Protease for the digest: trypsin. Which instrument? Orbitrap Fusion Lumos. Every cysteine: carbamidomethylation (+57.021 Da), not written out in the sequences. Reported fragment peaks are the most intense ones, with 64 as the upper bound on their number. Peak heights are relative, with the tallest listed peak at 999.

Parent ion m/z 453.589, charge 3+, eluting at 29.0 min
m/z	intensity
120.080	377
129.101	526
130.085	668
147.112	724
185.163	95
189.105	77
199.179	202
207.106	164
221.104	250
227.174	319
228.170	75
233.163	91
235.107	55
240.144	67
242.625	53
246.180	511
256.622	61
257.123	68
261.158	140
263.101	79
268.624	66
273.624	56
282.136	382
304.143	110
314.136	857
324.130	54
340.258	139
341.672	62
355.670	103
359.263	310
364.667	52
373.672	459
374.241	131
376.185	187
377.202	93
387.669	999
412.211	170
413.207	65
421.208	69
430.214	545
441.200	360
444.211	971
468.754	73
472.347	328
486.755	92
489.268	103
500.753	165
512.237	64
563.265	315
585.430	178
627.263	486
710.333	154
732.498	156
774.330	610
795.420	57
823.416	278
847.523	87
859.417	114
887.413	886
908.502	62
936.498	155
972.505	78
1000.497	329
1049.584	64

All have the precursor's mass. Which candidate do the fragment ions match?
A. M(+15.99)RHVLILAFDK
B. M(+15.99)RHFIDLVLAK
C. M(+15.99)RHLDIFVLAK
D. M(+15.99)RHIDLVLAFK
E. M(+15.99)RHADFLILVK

Pick E, M(+15.99)RHADFLILVK. Matched b and y ion counts: 4 for A, 4 for B, 4 for C, 4 for D and 20 for E.

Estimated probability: 0.99
Interpreted peaks:
* 387.669 = b6^2
* 444.211 = b7^2
* 887.413 = b7
* 314.136 = b5^2
* 147.112 = y1
* 130.085 = y1-17
* 774.330 = b6
* 129.101 = y1-18
* 246.180 = y2
* 627.263 = b5
* 120.080 = imm(F)
* 441.200 = b3
* 1000.497 = b8
* 472.347 = y4
* 227.174 = internal LI
* 563.265 = b5-64
* 359.263 = y3
* 823.416 = b7-64
* 221.104 = b3^2
* 199.179 = internal LI-28
* 376.185 = internal DFL
* 585.430 = y5
* 500.753 = b8^2
* 732.498 = y6
* 936.498 = b8-64
* 710.333 = b6-64
* 261.158 = internal FL
* 340.258 = internal LIL
* 374.241 = internal FLI
* 859.417 = a7
* 304.143 = b2
* 489.268 = internal DFLI
* 377.202 = b3-64
* 233.163 = internal FL-28
* 847.523 = y7
* 263.101 = internal DF
* 972.505 = a8
* 228.170 = y2-18
* 240.144 = b2-64
* 413.207 = a3
* 1049.584 = b9-64
* 512.237 = b4
* 256.622 = b4^2
* 235.107 = internal DF-28
* 324.130 = internal HAD